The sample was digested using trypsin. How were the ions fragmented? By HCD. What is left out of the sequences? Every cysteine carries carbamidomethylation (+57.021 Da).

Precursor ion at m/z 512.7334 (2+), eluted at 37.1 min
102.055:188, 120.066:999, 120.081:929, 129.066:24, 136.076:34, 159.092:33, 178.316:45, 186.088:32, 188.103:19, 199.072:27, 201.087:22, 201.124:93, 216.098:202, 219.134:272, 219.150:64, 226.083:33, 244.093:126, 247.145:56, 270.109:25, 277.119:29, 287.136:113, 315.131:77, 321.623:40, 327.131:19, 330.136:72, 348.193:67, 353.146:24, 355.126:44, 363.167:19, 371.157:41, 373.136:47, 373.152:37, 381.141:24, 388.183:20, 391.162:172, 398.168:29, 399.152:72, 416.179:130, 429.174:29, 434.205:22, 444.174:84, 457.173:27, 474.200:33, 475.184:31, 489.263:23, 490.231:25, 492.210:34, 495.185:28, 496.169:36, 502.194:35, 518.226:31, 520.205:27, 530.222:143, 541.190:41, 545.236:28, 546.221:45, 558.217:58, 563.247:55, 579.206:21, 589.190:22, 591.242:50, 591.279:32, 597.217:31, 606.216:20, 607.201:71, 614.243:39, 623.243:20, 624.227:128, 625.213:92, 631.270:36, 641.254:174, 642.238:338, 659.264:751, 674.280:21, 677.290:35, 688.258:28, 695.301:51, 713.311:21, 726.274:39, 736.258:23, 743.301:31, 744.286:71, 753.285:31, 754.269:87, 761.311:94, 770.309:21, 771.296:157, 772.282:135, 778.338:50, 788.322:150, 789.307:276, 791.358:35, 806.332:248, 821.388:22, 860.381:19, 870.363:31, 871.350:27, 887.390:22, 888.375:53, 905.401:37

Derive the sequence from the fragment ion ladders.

The uncharged mass of the precursor at m/z 512.7334 (2+) is 1023.452 Da.

In the b series, reading runs from the N-terminus and begins at a proton (1.007):
b2 216.098: +215.091 = a gap that could be N + T, or Q + S
b3 287.136: +71.038 = A
b4 416.179: +129.043 = E
b5 530.222: +114.043 = N
b6 659.264: +129.042 = E
b7 806.332: +147.068 = F
b8 905.401: +99.069 = V
From the final b ion to the whole peptide (MH+ minus water): 101.05 = T

These singly charged ions give only part of the sequence: [215.091]AENEFVT.

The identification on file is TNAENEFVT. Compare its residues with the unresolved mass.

TN weighs 215.091, for the gap of 215.091.
Whole peptide: calculated 1023.451 Da, measured 1023.452.

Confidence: near certain, 99%
Annotation: 102.055 -> y1-H2O, 120.066 -> y1, 120.081 -> immonium F, 186.088 -> internal NA, 188.103 -> a2, 199.072 -> b2-NH3, 201.087 -> internal AE, 201.124 -> y2-H2O, 216.098 -> b2, 219.134 -> y2, 219.150 -> internal FV-CO, 226.083 -> internal EN-H2O, 244.093 -> internal EN, 247.145 -> internal FV, 270.109 -> b3-NH3, 277.119 -> internal EF, 287.136 -> b3, 315.131 -> internal NAE, 348.193 -> y3-H2O, 355.126 -> internal ENE-H2O, 373.136 -> internal ENE, 373.152 -> internal NEF-H2O, 388.183 -> a4, 391.162 -> internal NEF, 398.168 -> b4-H2O, 399.152 -> b4-NH3, 416.179 -> b4, 429.174 -> internal NAEN, 444.174 -> internal AENE, 490.231 -> internal NEFV, 520.205 -> internal ENEF, 530.222 -> b5, 591.279 -> y5-H2O, 631.270 -> a6, 641.254 -> b6-H2O, 642.238 -> b6-NH3, 659.264 -> b6, 778.338 -> a7, 788.322 -> b7-H2O, 789.307 -> b7-NH3, 791.358 -> y7-H2O, 806.332 -> b7, 887.390 -> b8-H2O, 888.375 -> b8-NH3, 905.401 -> b8